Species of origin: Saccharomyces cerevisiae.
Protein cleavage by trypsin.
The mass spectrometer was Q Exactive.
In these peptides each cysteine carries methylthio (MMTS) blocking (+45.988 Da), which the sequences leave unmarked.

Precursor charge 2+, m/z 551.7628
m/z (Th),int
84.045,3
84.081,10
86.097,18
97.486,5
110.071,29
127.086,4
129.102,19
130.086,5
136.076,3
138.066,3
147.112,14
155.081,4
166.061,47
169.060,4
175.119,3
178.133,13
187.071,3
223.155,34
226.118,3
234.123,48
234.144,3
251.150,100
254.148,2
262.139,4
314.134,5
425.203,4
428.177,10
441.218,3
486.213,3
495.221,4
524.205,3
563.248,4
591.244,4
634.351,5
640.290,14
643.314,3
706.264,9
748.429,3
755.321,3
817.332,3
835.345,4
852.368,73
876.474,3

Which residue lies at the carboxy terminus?
Lysine, K.

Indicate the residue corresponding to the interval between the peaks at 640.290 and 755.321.
The interval measures 115.031 and matches aspartate (D), residue mass 115.027.

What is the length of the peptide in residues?
It contains 9 residues.

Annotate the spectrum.
147.112 = y1 +K; 262.139 = y2 +D; 425.203 = y3 +Y; 640.290 = y5 +TN; 755.321 = y6 +D; 852.368 = y7 +P; 495.221 = y8^2+ +H; 251.150 = b2 +LH; 129.102 = y1-H2O; 130.086 = y1-NH3; 835.345 = y7-NH3; 486.213 = y8-H2O^2+; 223.155 = a2; 314.134 = int(PDT); 428.177 = int(PDTN); 706.264 = int(PDTNYD); 84.081 = immonium K-NH3; 86.097 = immonium L/I; 110.071 = immonium H; 136.076 = immonium Y

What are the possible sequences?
{"LHPDTNYDK": "99%"}

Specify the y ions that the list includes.
y1, y2, y3, y5, y6, y7 and y8.

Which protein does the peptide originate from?
Arrestin-related trafficking adapter 6 (ALY1, P36117), residues 473 to 481.

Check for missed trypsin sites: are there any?
None present.